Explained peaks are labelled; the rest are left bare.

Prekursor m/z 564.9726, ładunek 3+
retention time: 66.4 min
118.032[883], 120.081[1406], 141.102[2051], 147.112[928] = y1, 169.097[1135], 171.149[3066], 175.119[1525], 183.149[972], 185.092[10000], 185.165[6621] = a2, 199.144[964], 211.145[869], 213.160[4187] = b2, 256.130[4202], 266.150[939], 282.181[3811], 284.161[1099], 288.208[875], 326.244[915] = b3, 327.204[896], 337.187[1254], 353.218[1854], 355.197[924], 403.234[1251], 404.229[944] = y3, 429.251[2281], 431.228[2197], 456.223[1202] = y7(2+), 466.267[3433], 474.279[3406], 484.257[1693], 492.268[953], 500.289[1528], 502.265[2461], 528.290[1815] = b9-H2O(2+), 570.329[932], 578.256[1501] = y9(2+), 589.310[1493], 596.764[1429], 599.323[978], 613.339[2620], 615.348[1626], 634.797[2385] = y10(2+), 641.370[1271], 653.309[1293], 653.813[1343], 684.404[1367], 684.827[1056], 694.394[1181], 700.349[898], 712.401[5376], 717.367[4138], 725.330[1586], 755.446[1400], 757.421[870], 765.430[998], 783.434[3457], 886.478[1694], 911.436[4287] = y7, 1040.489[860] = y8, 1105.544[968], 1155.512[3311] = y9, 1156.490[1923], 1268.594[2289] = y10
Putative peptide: VLLVIDEPH(cam)TDWAK
Probability: 50%
Next best: VLLVIDEPHTD(cam)WAK, 25%
Precursor neutral mass: 1691.896 Da

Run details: This sample is of Rattus norvegicus origin. Enzyme: trypsin. Run on Orbitrap Exploris 480, fragmented with HCD.